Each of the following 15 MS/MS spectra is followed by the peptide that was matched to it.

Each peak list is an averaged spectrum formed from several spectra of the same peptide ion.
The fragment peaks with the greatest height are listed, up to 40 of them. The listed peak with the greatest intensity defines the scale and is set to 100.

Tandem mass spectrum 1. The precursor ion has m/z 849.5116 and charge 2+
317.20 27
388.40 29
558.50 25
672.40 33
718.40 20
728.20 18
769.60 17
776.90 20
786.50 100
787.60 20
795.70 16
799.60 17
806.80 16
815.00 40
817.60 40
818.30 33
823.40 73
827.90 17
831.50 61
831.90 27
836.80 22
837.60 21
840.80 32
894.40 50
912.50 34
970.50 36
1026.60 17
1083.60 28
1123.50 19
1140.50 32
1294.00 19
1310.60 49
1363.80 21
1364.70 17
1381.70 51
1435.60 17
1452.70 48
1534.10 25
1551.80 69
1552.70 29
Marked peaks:
y3+ +AVK	317.20
y4+ +A	388.40
y6+ +GI	558.50
y7+ +N	672.40
y8+ +N	786.50
y10+ +IA	970.50
y11+ +L	1083.60
b7+	728.20
b9+ +IA	912.50
b10+ +N	1026.60
b11+ +N	1140.50
b13+ +GI	1310.60
b14+ +A	1381.70
b15+ +A	1452.70
b16+ +V	1551.80
b8-H2O+	823.40
b11-NH3+	1123.50
b14-H2O+	1363.80
precursor-H2O++	840.80
y8+ iso1	787.60
b16+ iso1	1552.70
Candidate: TVITSILIANNGIAAVK, 99%

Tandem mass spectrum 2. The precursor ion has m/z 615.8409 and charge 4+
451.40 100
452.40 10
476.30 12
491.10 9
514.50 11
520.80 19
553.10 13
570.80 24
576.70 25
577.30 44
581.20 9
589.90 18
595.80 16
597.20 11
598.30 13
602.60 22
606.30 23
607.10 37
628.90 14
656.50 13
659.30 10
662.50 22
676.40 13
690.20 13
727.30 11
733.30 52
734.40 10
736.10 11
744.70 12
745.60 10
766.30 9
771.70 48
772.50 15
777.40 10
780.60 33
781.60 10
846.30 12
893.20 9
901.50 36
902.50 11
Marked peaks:
y4+	476.30
y5+ +T	577.30
y6+ +V	676.40
y7+ +G	733.30
y9+ +PA	901.50
y9++	451.40
b15++	780.60
b18++ +PAG	893.20
y7+ iso1	734.40
y9+ iso1	902.50
Candidate: VETGVIKPGM(+15.99)IVTFAPAGVTTEVK, 90%

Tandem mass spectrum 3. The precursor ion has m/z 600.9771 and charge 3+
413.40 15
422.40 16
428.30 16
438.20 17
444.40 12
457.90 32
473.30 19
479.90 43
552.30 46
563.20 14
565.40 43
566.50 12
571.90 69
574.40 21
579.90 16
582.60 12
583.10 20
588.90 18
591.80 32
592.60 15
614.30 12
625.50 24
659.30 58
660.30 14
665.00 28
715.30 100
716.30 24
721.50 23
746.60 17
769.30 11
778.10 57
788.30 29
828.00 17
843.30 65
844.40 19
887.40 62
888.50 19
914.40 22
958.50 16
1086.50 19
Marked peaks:
y4+	438.20
y5+ +N	552.30
y6+ +Y	715.30
y7+ +Q	843.30
y8+ +A	914.40
y8++	457.90
y10++ +EV	571.90
y12++ +GE	665.00
y13++ +I	721.50
y14++ +L	778.10
b4+	473.30
b6+ +GE	659.30
b7+ +E	788.30
b8+ +V	887.40
b8++	444.40
b9+ +A	958.50
b9++	479.90
b10+ +Q	1086.50
b11++ +Y	625.50
b14++ +NGA	746.60
b15++ +Y	828.00
b6+ iso1	660.30
y6+ iso1	716.30
y7+ iso1	844.40
b8+ iso1	888.50
Candidate: VFLIGEEVAQYNGAYK, 99%

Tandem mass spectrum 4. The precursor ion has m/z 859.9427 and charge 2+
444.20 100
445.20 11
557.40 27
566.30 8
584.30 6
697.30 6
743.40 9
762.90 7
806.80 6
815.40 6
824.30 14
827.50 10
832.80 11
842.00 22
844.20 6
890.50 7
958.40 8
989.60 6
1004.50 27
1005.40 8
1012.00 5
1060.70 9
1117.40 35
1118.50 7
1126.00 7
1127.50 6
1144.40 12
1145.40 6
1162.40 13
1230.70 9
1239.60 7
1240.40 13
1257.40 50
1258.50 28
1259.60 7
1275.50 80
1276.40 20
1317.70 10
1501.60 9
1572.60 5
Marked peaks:
y4+	444.20
y5+ +I	557.40
y7+ +SV	743.40
y8+ +M(+15.99)	890.50
y9+ +N	1004.50
y10+ +I	1117.40
y11+ +I	1230.70
y12+ +S	1317.70
b11+	1162.40
b12+ +I	1275.50
b14+ +PE	1501.60
b15+ +A	1572.60
b6-H2O+	584.30
b7-H2O+	697.30
b9-H2O+	958.40
b11-H2O+	1144.40
b12-H2O+	1257.40
y4+ iso1	445.20
y9+ iso1	1005.40
y10+ iso1	1118.50
b12-H2O+ iso1	1258.50
b12+ iso1	1276.40
Candidate: SWGASIINM(+15.99)SVIPEAK, 99%

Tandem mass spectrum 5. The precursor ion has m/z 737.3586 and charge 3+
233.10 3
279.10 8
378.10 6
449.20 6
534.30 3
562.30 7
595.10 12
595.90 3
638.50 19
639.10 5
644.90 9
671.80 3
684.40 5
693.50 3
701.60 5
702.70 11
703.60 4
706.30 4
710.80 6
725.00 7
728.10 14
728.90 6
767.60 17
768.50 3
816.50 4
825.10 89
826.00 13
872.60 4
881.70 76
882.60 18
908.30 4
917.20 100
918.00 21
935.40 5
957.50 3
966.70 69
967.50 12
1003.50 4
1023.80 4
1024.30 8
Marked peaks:
y10++	595.10
y12++ +ES	702.70
y13++ +E	767.60
y14++ +D	825.10
y15++ +I	881.70
y16++ +A	917.20
y17++ +V	966.70
y17+++	644.90
y18++ +D	1024.30
b2+ +YD	279.10
b3+ +V	378.10
b4+ +A	449.20
b5+ +I	562.30
y17-H2O++	957.50
b13-H2O++	706.30
a5+	534.30
y11++ or b11++	638.50
Candidate: YDVAIDEESPRPGLQTYEK, 99%

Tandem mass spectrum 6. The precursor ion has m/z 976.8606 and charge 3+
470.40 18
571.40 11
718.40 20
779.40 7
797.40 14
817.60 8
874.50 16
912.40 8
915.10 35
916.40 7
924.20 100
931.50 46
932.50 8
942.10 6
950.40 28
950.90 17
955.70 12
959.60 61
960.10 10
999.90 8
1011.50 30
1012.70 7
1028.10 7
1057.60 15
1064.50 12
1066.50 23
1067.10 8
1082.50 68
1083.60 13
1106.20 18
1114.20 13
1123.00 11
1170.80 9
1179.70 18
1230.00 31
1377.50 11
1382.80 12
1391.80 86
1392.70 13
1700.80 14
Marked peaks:
y4+	470.40
y5+ +T	571.40
y6+ +M(+15.99)	718.40
y7+ +V	817.60
y8+ +G	874.50
y9+ +G	931.50
y18++	924.20
y19++ +A	959.60
y21++ +DV	1066.50
y22++ +L	1123.00
b7+	797.40
b8+ +D	912.40
b9+ +V	1011.50
b10+ +A	1082.50
b20++	1028.10
b22++ +GV	1106.20
b24++ +M(+15.99)T	1230.00
b27++ +PLI	1391.80
y18-H2O++	915.10
y19-H2O++	950.40
y21-H2O++	1057.60
y22-H2O++	1114.20
b7-H2O+	779.40
b10-H2O+	1064.50
b27-H2O++	1382.80
b19++ or y20-H2O++	999.90
b23-H2O++ or y23-H2O++	1170.80
y9+ iso1	932.50
b10+ iso1	1083.60
Candidate: TQDLLLLDVAPLSM(+15.99)GIETAGGVM(+15.99)TPLIK, 90%

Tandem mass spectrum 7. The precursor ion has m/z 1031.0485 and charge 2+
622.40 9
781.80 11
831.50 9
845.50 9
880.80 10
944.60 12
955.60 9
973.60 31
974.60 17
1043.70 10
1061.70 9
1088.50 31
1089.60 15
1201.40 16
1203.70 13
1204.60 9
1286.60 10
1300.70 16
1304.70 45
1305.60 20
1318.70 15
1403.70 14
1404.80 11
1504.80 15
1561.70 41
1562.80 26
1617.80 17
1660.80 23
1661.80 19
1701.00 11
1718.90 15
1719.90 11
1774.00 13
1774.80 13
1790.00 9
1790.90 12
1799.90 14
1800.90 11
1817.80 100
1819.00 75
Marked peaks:
y9+	1088.50
y10+ +D	1203.70
y11+ +T	1304.70
y12+ +V	1403.70
y14+ +GT	1561.70
y14++	781.80
y15+ +V	1660.80
y16++ +V	880.80
b15+	1617.80
b16+ +T	1718.90
b17+ +V	1817.80
y11-H2O+	1286.60
b16-H2O+	1701.00
b17-H2O+	1799.90
b10-H2O+ or y8-H2O+	955.60
y8+ or b10+	973.60
y13+ or b14+	1504.80
y9+ iso1	1089.60
y10+ iso1	1204.60
y11+ iso1	1305.60
y12+ iso1	1404.80
y14+ iso1	1562.80
y15+ iso1	1661.80
b16+ iso1	1719.90
b17+ iso1	1819.00
Candidate: TTVVVGTVTDDERMLTVPK, 99%

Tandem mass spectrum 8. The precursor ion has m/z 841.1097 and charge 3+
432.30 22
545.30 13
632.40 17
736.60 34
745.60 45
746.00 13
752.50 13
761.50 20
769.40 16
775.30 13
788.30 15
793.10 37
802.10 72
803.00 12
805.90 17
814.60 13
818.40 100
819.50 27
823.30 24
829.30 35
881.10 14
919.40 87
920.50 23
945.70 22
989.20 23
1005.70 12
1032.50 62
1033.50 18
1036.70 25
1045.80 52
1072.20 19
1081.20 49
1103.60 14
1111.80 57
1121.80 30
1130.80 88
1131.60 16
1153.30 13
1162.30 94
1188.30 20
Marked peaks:
y4+	432.30
y5+ +L	545.30
y6+ +S	632.40
y7+ +E	761.50
y8+ +G	818.40
y9+ +T	919.40
y10+ +I	1032.50
y11+ +A	1103.60
y19++	1005.70
y21++ +PD	1111.80
y22++ +T	1162.30
y22+++	775.30
b14++	745.60
b15++ +I	802.10
b17++ +TG	881.10
b18++ +E	945.70
b19++ +S	989.20
b20++ +L	1045.80
b21++ +A	1081.20
b22++ +V	1130.80
b23++ +D	1188.30
y22-H2O++	1153.30
b15-H2O++	793.10
b20-H2O++	1036.70
b21-H2O++	1072.20
b22-H2O++	1121.80
y8+ iso1	819.50
y9+ iso1	920.50
y10+ iso1	1033.50
Candidate: VVTPDVHLQVDQSAITGESLAVDK, 99%

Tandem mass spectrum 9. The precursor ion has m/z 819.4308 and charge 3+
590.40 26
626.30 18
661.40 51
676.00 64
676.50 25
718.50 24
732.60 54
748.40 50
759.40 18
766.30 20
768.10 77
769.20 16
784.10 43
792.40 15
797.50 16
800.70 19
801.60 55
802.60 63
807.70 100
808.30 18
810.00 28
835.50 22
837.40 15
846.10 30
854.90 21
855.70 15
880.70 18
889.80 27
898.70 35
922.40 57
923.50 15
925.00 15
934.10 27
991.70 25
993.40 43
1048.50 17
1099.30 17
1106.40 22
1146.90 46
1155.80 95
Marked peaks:
y5+	590.40
y6+ +A	661.40
y7+ +S	748.40
y8+ +S	835.50
y9+ +S	922.40
y10+ +A	993.40
y11+ +L	1106.40
b7+	797.50
b12++	626.30
b13++ +V	676.00
b14++ +L	732.60
b15++ +A	768.10
b17++ +SS	854.90
b18++ +S	898.70
b19++ +A	934.10
b20++ +D	991.70
b22++ +NT	1099.30
b23++ +I	1155.80
b16-H2O++	802.60
b19-H2O++	925.00
b21++ or b10-H2O+	1048.50
y9+ iso1	923.50
Candidate: VGLVQYHPTAANVLASSSADNTIK, 99%

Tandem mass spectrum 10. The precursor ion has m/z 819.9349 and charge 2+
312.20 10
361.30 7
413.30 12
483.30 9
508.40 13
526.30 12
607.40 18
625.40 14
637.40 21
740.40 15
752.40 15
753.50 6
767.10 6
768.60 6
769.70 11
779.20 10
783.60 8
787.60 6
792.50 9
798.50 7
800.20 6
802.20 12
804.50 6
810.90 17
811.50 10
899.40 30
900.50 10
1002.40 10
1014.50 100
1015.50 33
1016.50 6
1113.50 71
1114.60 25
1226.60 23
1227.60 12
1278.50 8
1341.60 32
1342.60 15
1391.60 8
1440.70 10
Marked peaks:
y3+ +ITK	361.30
y5+ +YL	637.40
y6+ +D	752.40
y7+ +F	899.40
y8+ +D	1014.50
y9+ +V	1113.50
y10+ +L	1226.60
y11+ +D	1341.60
y12+ +V	1440.70
y13++ +P	769.70
b4+	413.30
b5+ +L	526.30
b6+ +V	625.40
b7+ +D	740.40
b9+ +FD	1002.40
b11+ +YL	1278.50
b12+ +I	1391.60
b6-H2O+	607.40
precursor-H2O++	810.90
y6+ iso1	753.50
y7+ iso1	900.50
y8+ iso1	1015.50
y9+ iso1	1114.60
y10+ iso1	1227.60
y11+ iso1	1342.60
Candidate: TPVDLVDFDYLITK, 99%

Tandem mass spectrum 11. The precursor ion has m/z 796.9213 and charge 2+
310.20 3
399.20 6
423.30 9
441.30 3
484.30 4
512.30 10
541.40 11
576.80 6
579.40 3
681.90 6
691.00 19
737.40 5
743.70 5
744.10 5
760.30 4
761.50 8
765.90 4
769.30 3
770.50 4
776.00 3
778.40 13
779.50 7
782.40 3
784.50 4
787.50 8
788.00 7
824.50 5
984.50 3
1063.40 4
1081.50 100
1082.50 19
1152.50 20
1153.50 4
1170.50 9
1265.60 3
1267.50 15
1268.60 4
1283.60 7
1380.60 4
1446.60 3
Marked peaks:
y2+ +YK	310.20
y5+ +GVI	579.40
y7+ +GT	737.40
y8+ +S	824.50
y9+ +C(+57.02)	984.50
y10+ +P	1081.50
y10++	541.40
y11+ +A	1152.50
y11++	576.80
y12+ +D	1267.50
y13+ +L	1380.60
y13++	691.00
b4+	441.30
b5+ +A	512.30
b7+ +PC(+57.02)	769.30
b12+	1170.50
b13+ +I	1283.60
b14+ +Y	1446.60
y10-H2O+	1063.40
y13-H2O++	681.90
b13-H2O+	1265.60
a5+	484.30
y3+ or b4-H2O+	423.30
precursor-H2O++	788.00
y10+ iso1	1082.50
y11+ iso1	1153.50
y12+ iso1	1268.60
Candidate: VLLDAPC(+57.02)SGTGVIYK, 99%

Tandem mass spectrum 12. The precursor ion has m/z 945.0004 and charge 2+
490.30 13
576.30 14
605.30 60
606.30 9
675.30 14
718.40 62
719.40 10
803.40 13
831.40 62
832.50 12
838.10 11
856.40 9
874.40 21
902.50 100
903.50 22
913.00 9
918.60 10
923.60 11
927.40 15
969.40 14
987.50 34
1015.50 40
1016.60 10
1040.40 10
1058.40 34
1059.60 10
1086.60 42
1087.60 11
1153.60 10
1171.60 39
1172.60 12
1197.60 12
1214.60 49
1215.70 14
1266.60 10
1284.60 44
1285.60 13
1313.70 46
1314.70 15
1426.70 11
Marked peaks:
y4+	490.30
y5+ +D	605.30
y6+ +L	718.40
y7+ +L	831.40
y8+ +A	902.50
y9+ +I	1015.50
y10+ +A	1086.60
y11+ +Q	1214.60
y12+ +V	1313.70
y13+ +I	1426.70
y15++ +TM(+15.99)	838.10
b5+	576.30
b6+ +V	675.30
b7+ +Q	803.40
b8+ +A	874.40
b9+ +I	987.50
b10+ +A	1058.40
b11+ +L	1171.60
b12+ +L	1284.60
y11-NH3+	1197.60
b8-H2O+	856.40
b9-H2O+	969.40
b11-H2O+	1153.60
b12-H2O+	1266.60
y5+ iso1	606.30
y6+ iso1	719.40
y7+ iso1	832.50
y8+ iso1	903.50
y9+ iso1	1016.60
b10+ iso1	1059.60
y10+ iso1	1087.60
b11+ iso1	1172.60
y11+ iso1	1215.70
b12+ iso1	1285.60
y12+ iso1	1314.70
Candidate: VDTM(+15.99)IVQAIALLDDLDK, 99%

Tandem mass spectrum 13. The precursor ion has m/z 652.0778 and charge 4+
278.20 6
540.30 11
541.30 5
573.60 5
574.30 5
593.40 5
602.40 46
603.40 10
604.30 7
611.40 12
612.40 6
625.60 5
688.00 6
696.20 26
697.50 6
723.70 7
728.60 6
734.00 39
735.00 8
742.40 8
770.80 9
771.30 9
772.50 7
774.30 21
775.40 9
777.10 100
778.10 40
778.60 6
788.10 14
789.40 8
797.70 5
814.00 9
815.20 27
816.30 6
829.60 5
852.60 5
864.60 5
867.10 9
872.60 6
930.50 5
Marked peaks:
y6+	540.30
y7+ +A	611.40
y8+ +Y	774.30
y10+ +GV	930.50
y13++ +GSE	602.40
y16++ +EEL	788.10
y17++ +E	852.60
y20+++ +LRI	696.20
y21+++ +L	734.00
y22+++ +E	777.10
b2+ +YN	278.20
b6+	789.40
b15++	867.10
b6-H2O+ or y22-NH3+++	771.30
y6+ iso1	541.30
y7+ iso1	612.40
y8+ iso1	775.40
Candidate: YNELLRIEEELGSEGVYAGAHAGK, 99%

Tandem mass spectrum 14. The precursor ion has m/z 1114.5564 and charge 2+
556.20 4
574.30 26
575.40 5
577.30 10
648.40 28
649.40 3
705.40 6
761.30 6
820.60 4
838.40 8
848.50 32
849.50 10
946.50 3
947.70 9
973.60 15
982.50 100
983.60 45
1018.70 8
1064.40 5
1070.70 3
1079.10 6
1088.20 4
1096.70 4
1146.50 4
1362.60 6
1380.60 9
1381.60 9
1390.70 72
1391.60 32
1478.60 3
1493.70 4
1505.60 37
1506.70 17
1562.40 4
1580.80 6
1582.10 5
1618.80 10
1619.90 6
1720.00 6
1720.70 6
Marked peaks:
y4+	577.30
y5+ +A	648.40
y6+ +I	761.30
y7+ +S	848.50
y8+ +V	947.70
y9+ +A	1018.70
y10+ +Q	1146.50
y10++	574.30
y12+ +PF	1390.70
y13+ +D	1505.60
y14+ +L	1618.80
y15+ +T	1720.00
y17++ +PF	982.50
b7+	838.40
b12+	1380.60
b14+ +SI	1580.80
y17-H2O++	973.60
b6-H2O+	705.40
b7-H2O+	820.60
b12-H2O+	1362.60
y5+ iso1	649.40
y7+ iso1	849.50
b12+ iso1	1381.60
y12+ iso1	1391.60
y13+ iso1	1506.70
y14+ iso1	1619.90
Candidate: TYPFTLDPFQAVSIAC(+57.02)IER, 99%

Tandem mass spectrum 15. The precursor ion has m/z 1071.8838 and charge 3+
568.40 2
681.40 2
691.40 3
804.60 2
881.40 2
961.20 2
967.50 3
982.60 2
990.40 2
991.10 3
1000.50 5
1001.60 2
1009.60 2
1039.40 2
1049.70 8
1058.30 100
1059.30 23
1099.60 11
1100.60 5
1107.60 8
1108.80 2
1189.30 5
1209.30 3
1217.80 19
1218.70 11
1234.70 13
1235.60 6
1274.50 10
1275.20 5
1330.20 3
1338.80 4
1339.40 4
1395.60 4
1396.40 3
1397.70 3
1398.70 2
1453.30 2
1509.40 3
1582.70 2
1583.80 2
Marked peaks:
y6+	691.40
y8+ +YL	967.50
y11+ +PGL	1234.70
y12+ +Y	1397.70
y14+ +GQ	1582.70
y17++ +SHN	961.20
y18++ +P	1009.60
y19++ +P	1058.30
y20++ +V	1107.60
y21++ +Y	1189.30
y22++ +G	1217.80
y23++ +I	1274.50
y24++ +E	1338.80
y27++ +LDL	1509.40
b9+	1000.50
b10+ +V	1099.60
b18++	990.40
y19-NH3++	1049.70
b9-H2O+	982.60
b9+ iso1	1001.60
b10+ iso1	1100.60
y11+ iso1	1235.60
y12+ iso1	1398.70
y14+ iso1	1583.80
Candidate: VPLDLEIGYVPPSHNGQYPGLYLFSNPAR, 99%

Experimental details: The specimen is from Schizosaccharomyces pombe. These are CID spectra. Fragment tolerance: 0.5 m/z.